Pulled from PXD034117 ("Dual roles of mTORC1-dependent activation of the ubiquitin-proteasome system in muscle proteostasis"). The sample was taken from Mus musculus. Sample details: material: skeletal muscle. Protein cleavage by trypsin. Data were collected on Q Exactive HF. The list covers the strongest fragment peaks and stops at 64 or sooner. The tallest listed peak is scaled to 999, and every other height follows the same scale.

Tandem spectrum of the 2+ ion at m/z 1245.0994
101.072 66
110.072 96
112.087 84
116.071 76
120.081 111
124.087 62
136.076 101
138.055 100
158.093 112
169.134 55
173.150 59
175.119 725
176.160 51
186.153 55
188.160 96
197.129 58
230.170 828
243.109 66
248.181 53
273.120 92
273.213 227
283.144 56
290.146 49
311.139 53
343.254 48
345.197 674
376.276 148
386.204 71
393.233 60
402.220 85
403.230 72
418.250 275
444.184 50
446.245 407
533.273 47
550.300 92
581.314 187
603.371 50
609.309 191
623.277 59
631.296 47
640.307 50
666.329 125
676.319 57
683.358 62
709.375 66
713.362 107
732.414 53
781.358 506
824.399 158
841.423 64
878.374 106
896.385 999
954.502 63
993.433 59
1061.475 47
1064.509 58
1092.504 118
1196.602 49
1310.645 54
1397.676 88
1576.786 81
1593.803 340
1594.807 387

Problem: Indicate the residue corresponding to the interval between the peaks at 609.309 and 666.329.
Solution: Subtraction gives 57.020, which matches the residue mass of glycine (G) (57.021).

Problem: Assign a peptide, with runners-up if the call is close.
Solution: (+229.16)-DTYGDDPVSNQNIQYFLDR
Chance of being right: 99%

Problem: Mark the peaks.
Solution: 896.39 b6, 230.17 intact tag, 175.12 y1, 345.20 b1, 781.36 b5, 446.25 b2, 1594.81 y13 M+1, 1593.80 y13, 418.25 a2, 609.31 b3, 581.31 a3, 824.40 y6-17, 666.33 b4, 1092.50 b8, 158.09 y1-17, 120.08 Imm-F, 713.36 y5, 878.37 b6-18, 136.08 Imm-Y, 550.30 y4, 273.12 y2-17, 1397.68 y11, 112.09 Imm-R-17, 1576.79 y13-17, 403.23 y3, 386.20 y3-17, 243.11 internal NQ, 101.07 Imm-Q, 841.42 y6, 954.50 y7, 993.43 b7, 1064.51 a8, 197.13 internal PV, 283.14 internal YF-28, 169.13 internal PV-28, 1310.65 y10, 311.14 internal YF, 640.31 internal PVSNQN, 444.18 internal SNQN, 290.15 y2, 1196.60 y9, 533.27 y4-17

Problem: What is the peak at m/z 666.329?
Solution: Ion: b4. m/z: 666.329. Corresponds to the first 4 residues (DTYG), charge 1+.

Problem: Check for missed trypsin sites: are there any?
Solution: The peptide contains none.